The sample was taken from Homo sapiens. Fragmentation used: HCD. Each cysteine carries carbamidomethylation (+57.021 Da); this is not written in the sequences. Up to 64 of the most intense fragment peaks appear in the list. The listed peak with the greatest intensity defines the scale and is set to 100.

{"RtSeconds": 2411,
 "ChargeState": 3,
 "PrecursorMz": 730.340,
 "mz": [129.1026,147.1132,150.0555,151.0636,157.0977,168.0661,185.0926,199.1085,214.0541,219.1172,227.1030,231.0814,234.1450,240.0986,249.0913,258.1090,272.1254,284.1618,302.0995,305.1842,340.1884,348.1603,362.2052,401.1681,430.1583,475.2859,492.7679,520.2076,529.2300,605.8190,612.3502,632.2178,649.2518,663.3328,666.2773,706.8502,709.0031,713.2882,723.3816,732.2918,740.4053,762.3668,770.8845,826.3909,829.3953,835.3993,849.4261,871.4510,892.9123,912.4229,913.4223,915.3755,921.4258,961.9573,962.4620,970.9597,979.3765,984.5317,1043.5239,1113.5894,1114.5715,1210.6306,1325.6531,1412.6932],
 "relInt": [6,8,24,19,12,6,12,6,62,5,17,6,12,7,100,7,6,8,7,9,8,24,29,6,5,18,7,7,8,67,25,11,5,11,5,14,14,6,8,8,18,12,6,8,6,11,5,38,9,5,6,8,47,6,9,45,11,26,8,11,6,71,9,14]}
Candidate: TM[Oxidation]VGDEQSDPELMQHLGASK
Reliability: 0.90
Other contenders: n/a
Modifications: oxidation on M2 | Chemical formula: C89H145N25O35S2 | Source protein: GTP cyclohydrolase 1 feedback regulatory protein (GCHFR, P30047) | Position in protein: 17-36 | Organism: Homo sapiens | Measured neutral mass: 2187.998 Da | Order not shown by the fragments: T1-M2
Fragment assignments: 249.0913 -> b2 | 1210.6306 -> y11 | 605.8190 -> y11^2 | 921.4258 -> y17^2 | 970.9597 -> y18^2 | 871.4510 -> y8 | 362.2052 -> y4 | 984.5317 -> y9 | 612.3502 -> y6 | 348.1603 -> b3 | 740.4053 -> y7 | 475.2859 -> y5 | 227.1030 -> int. PE | 709.0031 -> p-CH4SO^3 | 706.8502 -> y13^2 | 1412.6932 -> y13 | 185.0926 -> b2-CH4SO | 234.1450 -> y2 | 157.0977 -> int. VG | 762.3668 -> y14-NH3^2 | 979.3765 -> b9 | 835.3993 -> y15^2 | 663.3328 -> y12^2 | 1113.5894 -> y10 | 1325.6531 -> y12 | 892.9123 -> y16^2 | 305.1842 -> y3 | 962.4620 -> y18-H2O^2 isotope | 340.1884 -> int. PEL | 826.3909 -> y15-H2O^2 | 915.3755 -> b9-CH4SO | 723.3816 -> y7-NH3 | 284.1618 -> b3-CH4SO | 147.1132 -> y1 | 520.2076 -> b5 | 302.0995 -> int. GDE | 492.7679 -> y9^2 | 258.1090 -> int. EQ | 240.0986 -> int. EQ-H2O | 199.1085 -> int. PE-CO | 401.1681 -> int. VGDE | 961.9573 -> y18-H2O^2 | 129.1026 -> y1-H2O | 770.8845 -> y14^2 | 231.0814 -> b2-H2O | 272.1254 -> int. VGD | 430.1583 -> int. GDEQ | 912.4229 -> y17-H2O^2 | 649.2518 -> b6